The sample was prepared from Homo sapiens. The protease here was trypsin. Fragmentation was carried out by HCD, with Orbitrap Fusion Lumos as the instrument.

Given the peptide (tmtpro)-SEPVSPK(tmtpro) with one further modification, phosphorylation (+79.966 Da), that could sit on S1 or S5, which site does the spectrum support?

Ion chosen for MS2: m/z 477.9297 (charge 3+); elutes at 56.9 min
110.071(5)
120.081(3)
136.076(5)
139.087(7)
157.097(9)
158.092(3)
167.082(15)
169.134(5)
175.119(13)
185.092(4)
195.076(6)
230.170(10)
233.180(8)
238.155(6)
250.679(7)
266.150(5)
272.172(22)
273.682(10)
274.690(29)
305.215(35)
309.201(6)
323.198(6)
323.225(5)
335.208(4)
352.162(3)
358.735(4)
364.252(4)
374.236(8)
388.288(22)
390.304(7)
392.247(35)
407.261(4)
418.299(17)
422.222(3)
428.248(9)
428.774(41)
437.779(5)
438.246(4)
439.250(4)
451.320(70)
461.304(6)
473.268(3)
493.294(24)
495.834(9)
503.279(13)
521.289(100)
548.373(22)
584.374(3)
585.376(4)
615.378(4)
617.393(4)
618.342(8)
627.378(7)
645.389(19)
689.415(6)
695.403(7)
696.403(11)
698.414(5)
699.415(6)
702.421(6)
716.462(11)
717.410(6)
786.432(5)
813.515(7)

Evidence: b(1) at 392.247, b(2) at 521.289 and b(3) at 618.342. Fits S5. Does not fit S1. The site is S5, and the peptide is written (tmtpro)-SEPVS(ph)PK(tmtpro).

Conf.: near certain, 99%
Labelled peaks: 451.320 -> y(1) | 548.373 -> y(2) | 274.690 -> y(2)^2 | 392.247 -> b(1) | 521.289 -> b(2) | 618.342 -> b(3) | 717.410 -> b(4) | 617.393 -> y(3)-H3PO4 | 309.201 -> y(3)-H3PO4^2 | 716.462 -> y(4)-H3PO4 | 358.735 -> y(4)-H3PO4^2 | 813.515 -> y(5)-H3PO4 | 407.261 -> y(5)-H3PO4^2 | 503.279 -> b(2)-H2O | 786.432 -> b(5)-H3PO4 | 364.252 -> a(1) | 493.294 -> a(2) | 689.415 -> a(4) | 305.215 -> intact tag